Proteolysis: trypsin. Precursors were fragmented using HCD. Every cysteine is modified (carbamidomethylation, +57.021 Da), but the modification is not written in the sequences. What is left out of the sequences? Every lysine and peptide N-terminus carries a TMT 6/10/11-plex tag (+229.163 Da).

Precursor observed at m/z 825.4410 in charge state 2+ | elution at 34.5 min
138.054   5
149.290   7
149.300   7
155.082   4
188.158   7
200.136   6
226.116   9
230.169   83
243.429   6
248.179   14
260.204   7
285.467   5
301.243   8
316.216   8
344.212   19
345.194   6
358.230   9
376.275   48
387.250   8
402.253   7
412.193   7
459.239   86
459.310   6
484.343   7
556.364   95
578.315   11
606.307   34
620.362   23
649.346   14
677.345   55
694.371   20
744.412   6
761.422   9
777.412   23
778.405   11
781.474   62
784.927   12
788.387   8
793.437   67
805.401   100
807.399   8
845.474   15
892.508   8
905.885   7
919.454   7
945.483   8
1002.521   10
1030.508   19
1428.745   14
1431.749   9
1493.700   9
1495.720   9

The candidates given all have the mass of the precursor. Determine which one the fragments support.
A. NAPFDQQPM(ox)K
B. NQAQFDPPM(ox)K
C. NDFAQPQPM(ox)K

Answer: C

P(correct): 99%
Labelled peaks:
m/z 376.275: y1
m/z 620.362: y3
m/z 845.474: y5
m/z 344.212: b1
m/z 459.239: b2
m/z 606.307: b3
m/z 677.345: b4
m/z 805.401: b5
m/z 1030.508: b7
m/z 459.310: y2-CH4SO
m/z 556.364: y3-CH4SO
m/z 781.474: y5-CH4SO
m/z 316.216: a1
m/z 578.315: a3
m/z 649.346: a4
m/z 777.412: a5
m/z 1002.521: a7
m/z 793.437: p-CH4SO++
m/z 226.116: int. QP
m/z 230.169: whole tag